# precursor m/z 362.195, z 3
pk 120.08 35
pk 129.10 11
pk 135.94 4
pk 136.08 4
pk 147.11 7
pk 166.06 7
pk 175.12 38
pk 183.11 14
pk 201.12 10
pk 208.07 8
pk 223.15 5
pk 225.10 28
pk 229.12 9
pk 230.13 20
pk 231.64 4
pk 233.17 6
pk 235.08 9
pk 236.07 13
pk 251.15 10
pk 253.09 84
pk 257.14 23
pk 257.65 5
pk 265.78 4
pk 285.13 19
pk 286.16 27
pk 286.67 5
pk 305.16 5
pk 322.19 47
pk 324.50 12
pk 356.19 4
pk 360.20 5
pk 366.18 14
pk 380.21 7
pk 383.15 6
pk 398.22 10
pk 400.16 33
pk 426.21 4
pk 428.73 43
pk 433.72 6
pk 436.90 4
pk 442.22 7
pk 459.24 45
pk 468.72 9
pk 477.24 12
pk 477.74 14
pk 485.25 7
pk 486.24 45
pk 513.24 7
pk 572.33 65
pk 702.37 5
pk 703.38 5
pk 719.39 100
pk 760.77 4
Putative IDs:
* LDHFLHFR, probability 99%
Matched intensity: 85% | Bond coverage: 7 of 7 | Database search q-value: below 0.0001 | From protein: Cell division cycle protein 23 homolog (mat-3, Q19294) | Precursor neutral mass: 1083.563 Da | Residues the ladder does not order: none
Fragment annotation: 120.08 (imm. F), 175.12 (y1), 201.12 (a2), 223.15 (internal-LH-CO), 225.10 (internal-DH-CO), 229.12 (b2), 230.13 (y3^2+), 251.15 (internal-LH), 253.09 (internal-DH), 257.14 (internal-HF-CO), 285.13 (internal-HF), 286.16 (y6^3+), 286.67 (y4^2+), 305.16 (y2-NH3), 322.19 (y2), 324.50 (y7^3+), 356.19 (parent-H2O^3+), 360.20 (y5^2+), 366.18 (b3), 398.22 (internal-HFL), 400.16 (internal-DHF), 428.73 (y6^2+), 442.22 (y3-NH3), 459.24 (y3), 477.24 (y7-H2O^2+), 477.74 (y7-H2O^2+ isotope), 485.25 (a4), 486.24 (y7^2+), 513.24 (b4), 572.33 (y4), 702.37 (y5-NH3), 719.39 (y5)

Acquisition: Species: Caenorhabditis elegans. Protease: trypsin. Spectra were acquired by HCD fragmentation; the instrument was Orbitrap Exploris 480.